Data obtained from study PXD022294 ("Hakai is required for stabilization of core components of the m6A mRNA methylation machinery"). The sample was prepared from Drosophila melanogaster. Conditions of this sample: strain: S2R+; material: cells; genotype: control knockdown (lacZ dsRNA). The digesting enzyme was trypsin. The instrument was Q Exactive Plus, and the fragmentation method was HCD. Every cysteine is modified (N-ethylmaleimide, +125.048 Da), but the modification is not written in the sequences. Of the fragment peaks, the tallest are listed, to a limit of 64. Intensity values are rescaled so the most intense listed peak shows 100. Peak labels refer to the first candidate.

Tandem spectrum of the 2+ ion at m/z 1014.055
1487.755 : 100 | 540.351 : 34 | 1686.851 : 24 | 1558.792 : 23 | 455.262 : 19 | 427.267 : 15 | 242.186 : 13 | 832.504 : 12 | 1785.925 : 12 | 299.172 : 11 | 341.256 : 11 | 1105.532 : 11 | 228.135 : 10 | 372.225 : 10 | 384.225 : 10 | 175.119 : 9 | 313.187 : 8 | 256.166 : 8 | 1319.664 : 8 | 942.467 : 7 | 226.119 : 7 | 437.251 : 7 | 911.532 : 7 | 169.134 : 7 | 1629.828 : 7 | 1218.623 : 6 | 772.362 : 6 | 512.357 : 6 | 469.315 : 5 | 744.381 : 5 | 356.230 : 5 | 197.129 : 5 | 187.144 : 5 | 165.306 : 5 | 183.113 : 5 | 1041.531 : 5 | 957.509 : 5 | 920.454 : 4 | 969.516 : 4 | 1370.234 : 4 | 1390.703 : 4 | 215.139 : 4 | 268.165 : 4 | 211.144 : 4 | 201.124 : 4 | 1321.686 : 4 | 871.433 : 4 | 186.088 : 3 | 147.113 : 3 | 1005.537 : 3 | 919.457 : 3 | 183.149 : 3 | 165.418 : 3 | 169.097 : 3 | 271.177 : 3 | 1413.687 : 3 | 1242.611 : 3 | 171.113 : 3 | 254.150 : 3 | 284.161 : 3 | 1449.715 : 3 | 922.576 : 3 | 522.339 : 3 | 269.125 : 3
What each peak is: 175.119 y1 +R; 772.362 y6; 871.433 y7 +V; 942.467 y8 +A; 1105.532 y9 +Y; 1218.623 y10 +L; 1319.664 y11 +T; 1390.703 y12 +A; 1487.755 y13 +P; 744.381 y13++; 1558.792 y14 +A; 1629.828 y15 +A; 1686.851 y16 +G; 1785.925 y17 +V; 957.509 y18++ +K; 242.186 b2 +IK; 341.256 b3 +V; 469.315 b5 +GA; 540.351 b6 +A; 922.576 b10; 522.339 b6-H2O; 512.357 a6; 1005.537 precursor-NH3++; 169.097 int(AP); 171.113 int(AV); 187.144 int(TL-CO); 197.129 int(TL-H2O); 215.139 int(TL); 228.135 int(VGA); 299.172 int(VGAA); 356.230 int(KVGA)
Proposed peptides:
- IKVGAAPATLYAVYSEFAR [99%]
Mods: none
Matched intensity: 65%
Bond coverage: 14 of 18
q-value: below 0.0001
Source protein: Not1, isoform H (Not1, A0A0B4LEZ3)
Protein positions: 1674-1692
Organism: Drosophila melanogaster
Residues the ladder does not order: Y14-A18